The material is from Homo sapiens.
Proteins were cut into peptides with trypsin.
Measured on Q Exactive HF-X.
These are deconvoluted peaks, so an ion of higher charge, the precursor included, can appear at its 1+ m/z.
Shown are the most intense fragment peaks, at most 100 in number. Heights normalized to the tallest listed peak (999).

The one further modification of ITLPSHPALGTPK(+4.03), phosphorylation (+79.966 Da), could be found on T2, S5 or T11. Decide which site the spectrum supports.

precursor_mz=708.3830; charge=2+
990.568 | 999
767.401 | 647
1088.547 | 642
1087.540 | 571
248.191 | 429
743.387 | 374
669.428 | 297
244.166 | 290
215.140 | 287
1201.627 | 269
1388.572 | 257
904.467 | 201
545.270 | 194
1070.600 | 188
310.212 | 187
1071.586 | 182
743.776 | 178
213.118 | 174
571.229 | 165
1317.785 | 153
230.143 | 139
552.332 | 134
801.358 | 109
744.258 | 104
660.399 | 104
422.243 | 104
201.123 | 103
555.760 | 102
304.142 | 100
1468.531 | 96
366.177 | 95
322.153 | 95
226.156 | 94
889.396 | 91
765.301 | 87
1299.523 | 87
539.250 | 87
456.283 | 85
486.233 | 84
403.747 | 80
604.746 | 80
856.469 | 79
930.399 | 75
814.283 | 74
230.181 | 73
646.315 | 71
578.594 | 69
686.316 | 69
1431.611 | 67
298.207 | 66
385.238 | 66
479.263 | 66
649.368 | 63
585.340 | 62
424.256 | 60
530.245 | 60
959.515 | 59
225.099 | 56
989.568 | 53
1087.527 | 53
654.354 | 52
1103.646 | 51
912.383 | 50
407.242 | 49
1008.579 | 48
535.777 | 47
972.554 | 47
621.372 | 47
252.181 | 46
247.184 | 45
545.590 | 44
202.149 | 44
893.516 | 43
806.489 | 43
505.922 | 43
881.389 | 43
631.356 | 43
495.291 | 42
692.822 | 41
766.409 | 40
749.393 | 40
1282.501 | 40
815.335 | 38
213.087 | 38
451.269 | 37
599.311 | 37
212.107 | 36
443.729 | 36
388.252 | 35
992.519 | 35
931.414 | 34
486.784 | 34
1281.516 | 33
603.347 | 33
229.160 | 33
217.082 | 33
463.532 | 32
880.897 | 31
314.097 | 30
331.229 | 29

ITLPSHPALGT(+79.97)PK(+4.03), modified at T11. The assignment to T11 agrees with y4+ at 486.233, y7+ at 767.401 and y8+ at 904.467, while the assignment to S5 does not. With the modification on T11 there is a fit to b2+ at 215.140, y7+ at 767.401 and y10+ at 1088.547; with it on T2 there is not.

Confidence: 99%
Peaks accounted for: 990.568 y10-H3PO4+; 767.401 y7+; 1088.547 y10+; 248.191 y2+; 669.428 y7-H3PO4+; 215.140 b2+; 1201.627 y11+; 904.467 y8+; 1070.600 b11-H3PO4+; 310.212 b3-H2O+; 1071.586 b11-H3PO4+ 13C; 552.332 y11-H3PO4++; 304.142 internal PSH-H2O; 322.153 internal PSH; 486.233 y4+; 403.747 y8-H3PO4++; 230.181 y2-H2O+; 649.368 b6+; 225.099 internal SH; 1103.646 y11-H3PO4+; 535.777 y10-H2O++; 621.372 a6+; 893.516 y9-H3PO4+; 806.489 y8-H3PO4+; 631.356 b6-H2O+; 749.393 y7-H2O+; 599.311 y5+; 443.729 y8-H2O++; 388.252 y4-H3PO4+; 331.229 y3-H3PO4+